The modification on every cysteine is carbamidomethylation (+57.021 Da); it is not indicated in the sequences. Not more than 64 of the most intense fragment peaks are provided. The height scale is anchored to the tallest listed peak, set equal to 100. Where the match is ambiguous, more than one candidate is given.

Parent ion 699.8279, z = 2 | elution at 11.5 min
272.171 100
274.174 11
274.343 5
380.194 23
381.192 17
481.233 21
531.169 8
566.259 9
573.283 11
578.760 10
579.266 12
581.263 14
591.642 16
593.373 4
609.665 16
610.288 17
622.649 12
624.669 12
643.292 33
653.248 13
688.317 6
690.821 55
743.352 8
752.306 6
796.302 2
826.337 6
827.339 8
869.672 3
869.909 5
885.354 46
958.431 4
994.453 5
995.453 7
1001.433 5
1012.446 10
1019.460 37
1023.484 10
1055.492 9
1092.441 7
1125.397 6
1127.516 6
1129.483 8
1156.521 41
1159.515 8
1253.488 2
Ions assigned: y2 +PR (272.17) | y6 (688.32) | y9 +TET (1019.46) | y10 +H (1156.52) | y10++ (578.76) | y11++ +E (643.29) | b3 +IEH (380.19) | b4 +T (481.23) | b5 +E (610.29) | b9 (1012.45) | b9-H2O (994.45) | p-H2O++ (690.82) | y10++ isotope (579.27)
Putative peptide: IEHTETDSVDPR, probability 99%
Mods: none
Theoretical neutral mass: 1397.6423 Da
Mass error: -0.7 ppm
Backbone bonds with an ion: 8 of 11
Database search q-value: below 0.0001
Protein's organism: Bos taurus
Measured neutral mass: 1397.641 Da

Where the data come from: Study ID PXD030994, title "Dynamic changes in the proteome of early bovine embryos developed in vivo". The sample comes from Bos taurus. Embryo pools lysed, reduced, alkylated and Trypsin/LysC digested with PreOmics iST kit; one embryo-equivalent (~300 ng) on Aurora C18 nanoLC column, 120 min gradient, timsTOF Pro DDA-PASEF; spectral counting quantification. Conditions of this sample: strain: Holstein (donor dams); material: pooled embryos; setting: developed in vivo; time: 8-12 cell stage. The proteins had been digested by trypsin. Instrument | timsTOF Pro.